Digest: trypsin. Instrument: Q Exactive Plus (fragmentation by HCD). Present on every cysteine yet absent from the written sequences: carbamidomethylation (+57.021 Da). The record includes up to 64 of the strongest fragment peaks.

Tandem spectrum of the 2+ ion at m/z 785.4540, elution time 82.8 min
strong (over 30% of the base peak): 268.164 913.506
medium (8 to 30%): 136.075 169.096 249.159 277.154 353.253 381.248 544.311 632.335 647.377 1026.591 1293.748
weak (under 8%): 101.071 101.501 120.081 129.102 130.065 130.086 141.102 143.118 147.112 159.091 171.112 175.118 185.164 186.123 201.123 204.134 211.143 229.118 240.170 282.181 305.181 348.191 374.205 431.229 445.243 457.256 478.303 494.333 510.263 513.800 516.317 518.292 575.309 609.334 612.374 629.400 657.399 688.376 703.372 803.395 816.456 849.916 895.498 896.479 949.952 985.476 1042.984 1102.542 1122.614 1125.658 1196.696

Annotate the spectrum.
[(913.506, "y10"), (268.164, "int(PAV)"), (169.096, "int(PA)"), (381.248, "int(PAVL)"), (1026.591, "y11"), (647.377, "y14++"), (249.159, "a2"), (136.075, "imm(Y)"), (1293.748, "y14"), (277.154, "b2"), (632.335, "y7"), (544.311, "b5"), (1125.658, "y12"), (703.372, "y8"), (141.102, "int(PA-CO)"), (457.256, "y10++"), (816.456, "y9"), (445.243, "b4"), (657.399, "b6"), (1196.696, "y13"), (629.400, "a6"), (147.112, "y1"), (516.317, "a5"), (129.102, "y1-H2O"), (513.800, "y11++"), (282.181, "int(PLA)"), (305.181, "y3"), (204.134, "y2"), (575.309, "y6"), (895.498, "y10-H2O"), (143.118, "int(AV-CO)"), (896.479, "y10-NH3"), (431.229, "int(YPAV)"), (374.205, "b3"), (130.086, "y1-NH3"), (518.292, "y5"), (171.112, "int(AV)"), (186.123, "y2-H2O"), (510.263, "int(PLAGGN)"), (211.143, "int(LP)"), (201.123, "int(VT)"), (478.303, "int(PAVLP)")]

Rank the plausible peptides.
LYPAVLPLAGGNVTGK (99%)

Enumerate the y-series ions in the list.
y1, y2, y3, y5, y6, y7, y8, y9, y10, y11, y12, y13 and y14.

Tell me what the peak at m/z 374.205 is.
Peak at m/z 374.205, assigned b3: the first 3 residues (LYP), charge 1+.

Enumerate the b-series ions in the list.
b2, b3, b4, b5 and b6.